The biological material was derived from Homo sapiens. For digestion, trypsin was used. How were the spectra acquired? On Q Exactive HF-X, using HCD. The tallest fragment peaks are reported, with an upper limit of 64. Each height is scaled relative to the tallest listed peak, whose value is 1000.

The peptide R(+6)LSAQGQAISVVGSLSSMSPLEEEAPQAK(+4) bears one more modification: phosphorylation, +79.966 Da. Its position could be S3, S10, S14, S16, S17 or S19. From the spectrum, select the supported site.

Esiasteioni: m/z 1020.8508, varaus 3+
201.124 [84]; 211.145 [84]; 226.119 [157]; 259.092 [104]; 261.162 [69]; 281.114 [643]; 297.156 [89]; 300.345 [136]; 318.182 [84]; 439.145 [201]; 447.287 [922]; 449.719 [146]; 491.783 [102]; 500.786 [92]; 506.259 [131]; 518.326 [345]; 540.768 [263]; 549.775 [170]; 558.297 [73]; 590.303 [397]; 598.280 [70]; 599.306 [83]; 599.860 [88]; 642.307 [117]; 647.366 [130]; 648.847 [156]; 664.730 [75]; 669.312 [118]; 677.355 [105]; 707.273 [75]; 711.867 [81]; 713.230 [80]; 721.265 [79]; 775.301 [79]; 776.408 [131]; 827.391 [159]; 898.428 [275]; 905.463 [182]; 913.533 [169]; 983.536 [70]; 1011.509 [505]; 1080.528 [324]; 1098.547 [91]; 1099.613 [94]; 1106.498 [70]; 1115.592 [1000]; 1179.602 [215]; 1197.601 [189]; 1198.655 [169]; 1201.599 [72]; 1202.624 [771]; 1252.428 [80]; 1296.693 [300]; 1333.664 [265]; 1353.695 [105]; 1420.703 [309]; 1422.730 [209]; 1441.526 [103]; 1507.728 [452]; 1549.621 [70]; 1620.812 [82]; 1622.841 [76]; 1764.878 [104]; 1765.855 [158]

Compatible with b(7) at 827.391, b(8) at 898.428 and b(9) at 1011.509: S3. Not compatible: S10. On the basis of b(8) at 898.428, b(9) at 1011.509 and b(12) at 1296.693, the site that fits is S3, not S14. Take b(9) at 1011.509, b(12) at 1296.693 and y(14) at 1507.728: this evidence fits S3 and not S16. The site is S3: R(+6)LS(ph)AQGQAISVVGSLSSMSPLEEEAPQAK(+4).

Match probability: 99%
Assigned peaks: 201.12 = int IS; 211.15 = int PL; 226.12 = int PQ; 259.09 = int EE; 297.16 = int APQ; 447.29 = y(4); 449.72 = b(8)^2+; 500.79 = b(10)-H3PO4^2+; 506.26 = b(9)^2+; 518.33 = y(5); 540.77 = b(10)-H2O^2+; 549.78 = b(10)^2+; 558.30 = y(10)^2+; 590.30 = b(11)-H2O^2+; 599.31 = b(11)^2+; 599.86 = b(12)-H3PO4^2+; 642.31 = b(5); 647.37 = y(6); 648.85 = b(12)^2+; 669.31 = int PLEEEA; 677.36 = b(13)^2+; 711.87 = b(14)-H2O^2+; 776.41 = y(7); 827.39 = b(7); 898.43 = b(8); 905.46 = y(8); 913.53 = b(9)-H3PO4; 1011.51 = b(9); 1080.53 = b(10)-H2O; 1098.55 = b(10); 1115.59 = y(10); 1179.60 = b(11)-H2O; 1197.60 = b(11); 1201.60 = y(24)-NH3^2+; 1202.62 = y(11); 1296.69 = b(12); 1333.66 = y(12); 1353.70 = b(13); 1420.70 = y(13); 1422.73 = b(14)-H2O; 1507.73 = y(14); 1620.81 = y(15); 1622.84 = b(16)-H2O; 1764.88 = y(17)